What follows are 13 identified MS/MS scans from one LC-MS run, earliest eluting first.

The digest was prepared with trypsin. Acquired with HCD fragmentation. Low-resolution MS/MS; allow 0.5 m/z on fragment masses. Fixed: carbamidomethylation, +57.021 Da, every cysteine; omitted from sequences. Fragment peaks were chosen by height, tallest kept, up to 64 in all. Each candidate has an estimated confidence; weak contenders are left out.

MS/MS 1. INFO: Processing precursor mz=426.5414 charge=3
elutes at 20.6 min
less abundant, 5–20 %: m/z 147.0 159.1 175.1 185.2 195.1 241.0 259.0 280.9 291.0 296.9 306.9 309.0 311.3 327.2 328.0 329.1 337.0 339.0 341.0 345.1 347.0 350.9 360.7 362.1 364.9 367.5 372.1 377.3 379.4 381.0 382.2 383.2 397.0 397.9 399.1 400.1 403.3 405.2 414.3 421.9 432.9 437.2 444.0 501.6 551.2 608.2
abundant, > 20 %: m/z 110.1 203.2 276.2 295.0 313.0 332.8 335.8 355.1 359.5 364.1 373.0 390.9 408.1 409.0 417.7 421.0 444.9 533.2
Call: RQEHGHQETR
ID confidence: very high, 99%
Annotation:
533.2	y4
276.2	y2
364.1	y6^2
110.1	imm. H
335.8	y5^2
437.2	b7^2
414.3	b3
608.2	b5
405.2	y3
551.2	b4
432.9	y7^2
175.1	y1

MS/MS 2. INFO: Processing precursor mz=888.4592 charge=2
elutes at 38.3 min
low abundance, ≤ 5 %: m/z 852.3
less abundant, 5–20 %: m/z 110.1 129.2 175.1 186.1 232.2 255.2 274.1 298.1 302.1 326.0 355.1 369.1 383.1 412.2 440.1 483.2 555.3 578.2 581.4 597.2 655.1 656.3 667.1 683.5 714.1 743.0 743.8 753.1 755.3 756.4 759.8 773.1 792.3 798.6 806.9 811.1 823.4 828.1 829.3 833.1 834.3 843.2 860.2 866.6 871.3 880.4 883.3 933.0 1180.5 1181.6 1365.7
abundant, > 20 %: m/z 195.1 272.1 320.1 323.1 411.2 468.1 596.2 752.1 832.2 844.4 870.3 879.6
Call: ICHGKPVTQVTWHGR
ID confidence: very high, 99%
Annotation:
752.1	y13^2
596.2	b5
411.2	b3
832.2	y14^2
879.6	parent-H2O^2
468.1	b4
110.1	imm. H
1180.5	y10
369.1	y3
597.2	b5 13C
656.3	y5
655.1	y11^2
383.1	a3
743.0	y13-H2O^2
683.5	y12^2
1181.6	y10 13C
555.3	y4
232.2	y2
274.1	b2
792.3	b7
578.2	b5-H2O
175.1	y1
883.3	y7
412.2	b3 13C
755.3	y6
1365.7	y12
440.1	a4

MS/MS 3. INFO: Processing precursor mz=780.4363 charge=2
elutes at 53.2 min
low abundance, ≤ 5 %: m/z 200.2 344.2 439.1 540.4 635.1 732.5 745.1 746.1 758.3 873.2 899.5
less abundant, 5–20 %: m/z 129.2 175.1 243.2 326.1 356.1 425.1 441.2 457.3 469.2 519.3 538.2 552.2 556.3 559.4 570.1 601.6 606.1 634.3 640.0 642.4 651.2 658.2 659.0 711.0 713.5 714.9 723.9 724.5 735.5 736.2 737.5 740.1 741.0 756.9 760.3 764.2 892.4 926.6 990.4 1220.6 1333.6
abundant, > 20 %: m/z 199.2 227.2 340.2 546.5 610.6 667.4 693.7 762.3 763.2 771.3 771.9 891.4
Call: LILETVKEDSKER
ID confidence: very high, 99%
Annotation:
667.4	y11^2
227.2	b2
199.2	a2
763.2	y6
891.4	y7
771.3	parent-H2O^2
546.5	y9^2
340.2	b3
519.3	y4
723.9	y12^2
892.4	y7 13C
175.1	y1
469.2	b4
634.3	y5
764.2	y6 13C
552.2	b5-H2O
1333.6	y11
990.4	y8
441.2	a4
714.9	y12-H2O^2
1220.6	y10
926.6	b8
635.1	y5 13C

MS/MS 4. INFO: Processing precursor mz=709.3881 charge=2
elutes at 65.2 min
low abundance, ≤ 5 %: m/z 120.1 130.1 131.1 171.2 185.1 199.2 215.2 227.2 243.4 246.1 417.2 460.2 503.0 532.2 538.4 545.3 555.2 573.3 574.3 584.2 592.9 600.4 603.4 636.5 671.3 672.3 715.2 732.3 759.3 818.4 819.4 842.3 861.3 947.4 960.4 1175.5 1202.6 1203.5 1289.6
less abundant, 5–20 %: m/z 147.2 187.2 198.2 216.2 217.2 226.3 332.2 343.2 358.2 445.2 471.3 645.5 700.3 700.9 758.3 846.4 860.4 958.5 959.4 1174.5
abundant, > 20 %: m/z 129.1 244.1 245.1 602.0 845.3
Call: KSPFLSSAEGAVPK
ID confidence: very high, 99%
Annotation:
244.1	y2
602.0	y12^2
129.1	y1-H2O
845.3	y9
958.5	y10
226.3	y2-H2O
645.5	y13^2
846.4	y9 13C
216.2	b2
758.3	y8
147.2	y1
343.2	y3
471.3	y5
198.2	b2-H2O
1174.5	b12
573.3	b5
947.4	b9
1202.6	y12
671.3	y7
120.1	imm. F
759.3	y8 13C
600.4	y6
1175.5	b12 13C
1203.5	y12 13C
818.4	b8
555.2	b5-H2O
545.3	a5
1289.6	y13
672.3	y7 13C
574.3	b5 13C
460.2	b4

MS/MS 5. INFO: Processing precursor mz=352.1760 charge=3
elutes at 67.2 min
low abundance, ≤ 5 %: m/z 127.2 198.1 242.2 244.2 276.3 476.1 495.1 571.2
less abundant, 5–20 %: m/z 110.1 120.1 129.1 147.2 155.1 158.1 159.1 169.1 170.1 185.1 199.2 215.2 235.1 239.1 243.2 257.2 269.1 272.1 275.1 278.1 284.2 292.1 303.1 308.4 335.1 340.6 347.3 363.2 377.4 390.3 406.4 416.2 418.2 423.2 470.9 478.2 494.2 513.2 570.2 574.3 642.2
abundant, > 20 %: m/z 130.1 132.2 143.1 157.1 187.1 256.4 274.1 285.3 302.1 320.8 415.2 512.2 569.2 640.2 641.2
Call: DWLAGPHMK
ID confidence: very high, 99%
Annotation:
274.1	a2
640.2	y6 or b6
569.2	y5
320.8	y6^2 or b6^2
130.1	y1-NH3
285.3	y5^2
302.1	b2
512.2	y4
415.2	y3 or b3
570.2	y5 13C
129.1	y1-H2O
159.1	imm. W
278.1	y2
377.4	y7^2
147.2	y1
110.1	imm. H
272.1	b5^2
513.2	y4 13C

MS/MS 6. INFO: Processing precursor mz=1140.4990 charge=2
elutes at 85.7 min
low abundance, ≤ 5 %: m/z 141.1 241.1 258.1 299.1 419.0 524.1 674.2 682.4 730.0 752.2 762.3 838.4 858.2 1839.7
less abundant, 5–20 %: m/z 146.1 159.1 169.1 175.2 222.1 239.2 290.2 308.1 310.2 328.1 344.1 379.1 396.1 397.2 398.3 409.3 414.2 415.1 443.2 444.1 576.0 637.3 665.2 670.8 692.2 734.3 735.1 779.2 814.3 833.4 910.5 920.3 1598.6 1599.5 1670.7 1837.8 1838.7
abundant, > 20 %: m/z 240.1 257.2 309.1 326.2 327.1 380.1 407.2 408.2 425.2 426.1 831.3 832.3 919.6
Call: QQSVPAASSYDSPMPPSMEDR
ID confidence: very high, 99%
Annotation:
831.3	y7
425.2	b4-H2O
240.1	b2-NH3
832.3	y7 13C
257.2	b2
919.6	y17^2
327.1	b3-NH3
326.2	b3-H2O
344.1	b3
1837.8	y17
734.3	y6
443.2	b4
1838.7	y17 13C
239.2	b2-H2O
175.2	y1
910.5	y17-H2O^2
290.2	y2
735.1	y6 13C
665.2	b7-NH3
1598.6	y14
1599.5	y14 13C
814.3	y7-NH3
637.3	y5
415.1	a4
444.1	b4 13C
682.4	b7
419.0	y3
838.4	b9-H2O

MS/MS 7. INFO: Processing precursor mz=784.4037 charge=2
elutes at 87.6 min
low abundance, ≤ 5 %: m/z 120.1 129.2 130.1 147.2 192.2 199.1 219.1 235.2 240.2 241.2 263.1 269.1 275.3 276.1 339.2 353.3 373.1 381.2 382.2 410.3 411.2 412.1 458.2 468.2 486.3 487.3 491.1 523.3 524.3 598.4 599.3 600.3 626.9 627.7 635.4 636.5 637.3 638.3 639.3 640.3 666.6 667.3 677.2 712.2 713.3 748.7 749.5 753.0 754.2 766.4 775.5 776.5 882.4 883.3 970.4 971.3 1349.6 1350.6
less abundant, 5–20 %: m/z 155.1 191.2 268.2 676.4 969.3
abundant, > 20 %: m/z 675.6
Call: AFPGIISEDFSEKK
ID confidence: very high, 99%
Annotation:
675.6	y12^2
191.2	a2
969.3	y8
120.1	imm. F
970.4	y8 13C
638.3	y5
219.1	b2
486.3	b5
373.1	b4
598.4	y10^2
626.9	y11^2
775.5	parent-H2O^2
275.3	y2
882.4	y7
639.3	y5 13C
883.3	y7 13C
487.3	b5 13C

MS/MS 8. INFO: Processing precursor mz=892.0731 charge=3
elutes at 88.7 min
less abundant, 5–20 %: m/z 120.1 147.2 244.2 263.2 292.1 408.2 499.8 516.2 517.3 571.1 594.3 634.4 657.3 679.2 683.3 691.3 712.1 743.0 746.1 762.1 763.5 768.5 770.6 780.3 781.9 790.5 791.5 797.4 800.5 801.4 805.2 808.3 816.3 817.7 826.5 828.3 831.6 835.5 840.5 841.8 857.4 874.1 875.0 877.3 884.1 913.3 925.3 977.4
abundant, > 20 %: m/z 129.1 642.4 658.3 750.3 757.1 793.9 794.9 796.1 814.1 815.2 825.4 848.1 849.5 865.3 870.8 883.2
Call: KDSGQYEKDFLEADAYGVSYNM(ox)K
ID confidence: very high, 99%
Annotation:
814.1	b14^2 or y7
849.5	b15^2 or y22^3
658.3	y5
757.1	y6
129.1	y1-H2O
977.4	y8
408.2	y3
120.1	imm. F
147.2	y1
244.2	b2
679.2	b6
571.1	y4
808.3	b7
516.2	b5

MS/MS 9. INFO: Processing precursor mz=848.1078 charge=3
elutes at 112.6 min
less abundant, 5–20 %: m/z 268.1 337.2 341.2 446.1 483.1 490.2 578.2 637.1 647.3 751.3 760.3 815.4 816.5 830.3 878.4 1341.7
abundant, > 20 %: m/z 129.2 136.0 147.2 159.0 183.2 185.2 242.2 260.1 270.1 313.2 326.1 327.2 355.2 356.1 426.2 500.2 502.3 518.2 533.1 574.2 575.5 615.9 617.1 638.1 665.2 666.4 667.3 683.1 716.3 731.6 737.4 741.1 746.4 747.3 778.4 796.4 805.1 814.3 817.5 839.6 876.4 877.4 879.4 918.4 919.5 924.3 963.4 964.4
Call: LKIPSQPLDASASGDVSCVDEILK
ID confidence: very high, 99%
Annotation:
242.2	b2
355.2	b3
963.4	y8
746.4	b7-H2O
327.2	a3
964.4	y8 13C
617.1	y5
741.1	b15^2
260.1	y2
667.3	b6
876.4	y7
716.3	y6
502.3	y4
270.1	b5^2
337.2	b3-H2O

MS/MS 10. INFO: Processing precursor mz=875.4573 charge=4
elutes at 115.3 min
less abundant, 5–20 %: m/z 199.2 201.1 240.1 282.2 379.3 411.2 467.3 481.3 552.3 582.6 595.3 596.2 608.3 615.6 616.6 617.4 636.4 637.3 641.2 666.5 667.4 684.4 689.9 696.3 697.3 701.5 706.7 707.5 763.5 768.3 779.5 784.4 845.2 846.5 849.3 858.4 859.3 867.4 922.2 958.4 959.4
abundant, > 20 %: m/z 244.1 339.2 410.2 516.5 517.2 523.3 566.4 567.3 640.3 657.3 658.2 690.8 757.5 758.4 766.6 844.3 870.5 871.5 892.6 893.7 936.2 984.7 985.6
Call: VDALHCPPAAVVTVTPSPEGVFSSLQAKPSPSPR
ID confidence: high, 90%
Annotation:
984.7	y19^2
892.6	y17^2
517.2	b10^2
566.4	b11^2
640.3	y6
870.5	y26^3
844.3	y16^2
936.2	y18^2
766.6	b15^2
696.3	b6
641.2	y6 13C
666.5	b13^2
768.3	y7
858.4	b17^2
779.5	y15^2
481.3	b9^2
701.5	y13^2

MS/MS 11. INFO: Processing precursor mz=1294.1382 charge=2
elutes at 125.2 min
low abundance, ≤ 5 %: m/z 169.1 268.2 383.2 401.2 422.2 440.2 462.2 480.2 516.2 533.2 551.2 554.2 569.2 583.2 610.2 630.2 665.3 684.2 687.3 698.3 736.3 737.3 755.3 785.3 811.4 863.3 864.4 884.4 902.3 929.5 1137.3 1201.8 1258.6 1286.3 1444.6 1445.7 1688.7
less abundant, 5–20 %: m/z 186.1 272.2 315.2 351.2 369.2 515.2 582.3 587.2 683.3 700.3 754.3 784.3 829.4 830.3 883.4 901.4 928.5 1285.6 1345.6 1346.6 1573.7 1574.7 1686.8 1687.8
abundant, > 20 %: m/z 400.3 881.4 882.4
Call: GQEPGLTAFLEVSFTEPPGDDKPR
ID confidence: very high, 99%
Annotation:
881.4	y8
882.4	y8 13C
400.3	y3
515.2	y4
754.3	b8
272.2	y2
784.3	y7
683.3	b7
901.4	b9
582.3	b6
186.1	b2
1345.6	y12
1686.8	y15
1573.7	y14
1574.7	y14 13C
1346.6	y12 13C
315.2	b3
1687.8	y15 13C
736.3	b8-H2O
785.3	y7 13C
755.3	b8 13C
864.4	y8-NH3
665.3	b7-H2O
516.2	y4 13C
902.3	b9 13C
863.3	y8-H2O
684.2	b7 13C
583.2	b6 13C
554.2	a6
630.2	y5
401.2	y3 13C
383.2	y3-NH3
1258.6	y11
1444.6	y13
1445.7	y13 13C
169.1	b2-NH3
687.3	y6

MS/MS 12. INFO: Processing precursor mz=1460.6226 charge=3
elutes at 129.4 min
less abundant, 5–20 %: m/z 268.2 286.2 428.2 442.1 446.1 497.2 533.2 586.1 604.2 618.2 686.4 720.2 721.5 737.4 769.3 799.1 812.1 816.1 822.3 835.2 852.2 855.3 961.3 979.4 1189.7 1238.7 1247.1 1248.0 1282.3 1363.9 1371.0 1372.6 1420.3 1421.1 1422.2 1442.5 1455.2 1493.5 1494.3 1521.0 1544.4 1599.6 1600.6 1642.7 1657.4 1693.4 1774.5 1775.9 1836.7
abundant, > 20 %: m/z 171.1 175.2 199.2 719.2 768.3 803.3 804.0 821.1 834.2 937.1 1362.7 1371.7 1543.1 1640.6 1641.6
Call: TPSCSADDYADLVFDCADSQHSTPVPTAPTSACSPSFFDR
ID confidence: high, 90%
Annotation:
821.1	y15^2
834.2	b8
768.3	y6
175.2	y1
1641.6	y15 13C
719.2	b7
199.2	b2
1543.1	y28^2
1640.6	y15
1371.7	y12
171.1	a2
446.1	b4
769.3	y6 13C
855.3	y7
533.2	b5
1599.6	y29^2
1493.5	y27^2
686.4	y12^2
286.2	b3
586.1	b6-H2O
1372.6	y12 13C
604.2	b6
720.2	b7 13C
428.2	y7^2 or b4-H2O
1442.5	y13
835.2	b8 13C
1836.7	y17
1282.3	y24^2
1371.0	b25^2
979.4	b9-H2O
816.1	b8-H2O
268.2	b3-H2O

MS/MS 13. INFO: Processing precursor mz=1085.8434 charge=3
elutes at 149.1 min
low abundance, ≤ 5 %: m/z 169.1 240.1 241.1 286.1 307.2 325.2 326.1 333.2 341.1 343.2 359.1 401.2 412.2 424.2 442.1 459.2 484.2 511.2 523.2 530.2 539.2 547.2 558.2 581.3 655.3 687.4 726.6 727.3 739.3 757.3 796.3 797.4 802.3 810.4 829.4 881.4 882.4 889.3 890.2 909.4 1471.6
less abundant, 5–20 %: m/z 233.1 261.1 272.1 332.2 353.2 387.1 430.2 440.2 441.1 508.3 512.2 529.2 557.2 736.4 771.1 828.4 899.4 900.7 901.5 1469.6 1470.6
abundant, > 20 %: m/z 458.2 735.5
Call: DGVDAVPAAISTSEAAPYAPPSGLESFFSNCK
ID confidence: high, 90%
Annotation:
735.5	y13^2
458.2	b5
557.2	b6
900.7	y16^2
529.2	a6
1469.6	y13
440.2	b5-H2O
1470.6	y13 13C
387.1	b4
272.1	b3
508.3	y4
430.2	a5
909.4	b10
558.2	b6 13C
881.4	a10
359.1	a4
539.2	b6-H2O
889.3	y7
459.2	b5 13C
655.3	y5
796.3	b9
802.3	y6
307.2	y2
890.2	y7 13C